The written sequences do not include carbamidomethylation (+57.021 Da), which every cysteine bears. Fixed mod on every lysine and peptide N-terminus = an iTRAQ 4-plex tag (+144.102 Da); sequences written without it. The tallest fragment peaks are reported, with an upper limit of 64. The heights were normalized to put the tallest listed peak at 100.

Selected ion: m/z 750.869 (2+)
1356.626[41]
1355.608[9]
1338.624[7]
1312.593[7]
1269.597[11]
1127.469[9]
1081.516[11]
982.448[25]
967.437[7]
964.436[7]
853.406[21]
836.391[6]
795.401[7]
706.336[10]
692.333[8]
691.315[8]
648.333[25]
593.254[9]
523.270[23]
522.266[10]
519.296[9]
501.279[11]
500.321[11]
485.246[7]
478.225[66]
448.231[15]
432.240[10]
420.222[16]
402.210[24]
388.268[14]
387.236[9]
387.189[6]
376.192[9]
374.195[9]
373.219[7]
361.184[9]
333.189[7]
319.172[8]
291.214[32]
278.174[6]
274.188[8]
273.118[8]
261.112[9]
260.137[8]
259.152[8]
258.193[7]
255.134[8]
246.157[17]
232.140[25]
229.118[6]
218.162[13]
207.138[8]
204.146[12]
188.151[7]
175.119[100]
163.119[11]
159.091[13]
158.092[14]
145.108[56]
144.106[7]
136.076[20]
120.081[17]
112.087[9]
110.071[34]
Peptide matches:
  SSTVEFLDSTDR | near certain, 99%
Elemental formula: C60[13C]3H101N16[15N]O25; Bonds covered: 9 of 11; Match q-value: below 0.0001; From protein: Leucine-rich repeat and guanylate kinase domain-containing protein (Lrguk, Q9D5S7); Position in protein: 630-641; Precursor neutral mass: 1499.723 Da; Order not fixed by the main ion series: S9-D11
Fragment annotation: 112.087 -> imm. R-NH3, 120.081 -> imm. F, 145.108 -> intact tag, 158.092 -> y1-NH3, 175.119 -> y1, 204.146 -> a1, 229.118 -> internal-VE, 232.140 -> b1, 273.118 -> y2-NH3, 319.172 -> b2, 402.210 -> b3-H2O, 420.222 -> b3, 478.225 -> y4, 501.279 -> b4-H2O, 593.254 -> y5, 648.333 -> b5, 706.336 -> y6, 795.401 -> b6, 853.406 -> y7, 964.436 -> y8-H2O, 982.448 -> y8, 1081.516 -> y9, 1269.597 -> y11

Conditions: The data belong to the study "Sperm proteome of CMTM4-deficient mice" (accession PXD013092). The biological source of the sample is Mus musculus. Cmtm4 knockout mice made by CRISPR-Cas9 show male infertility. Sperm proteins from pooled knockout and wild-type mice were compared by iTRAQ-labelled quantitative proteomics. Recorded for this sample: material: sperm; itraq mix: Cmtm4 knockout and wild type. Protease: trypsin. The peptides were measured on Q Exactive.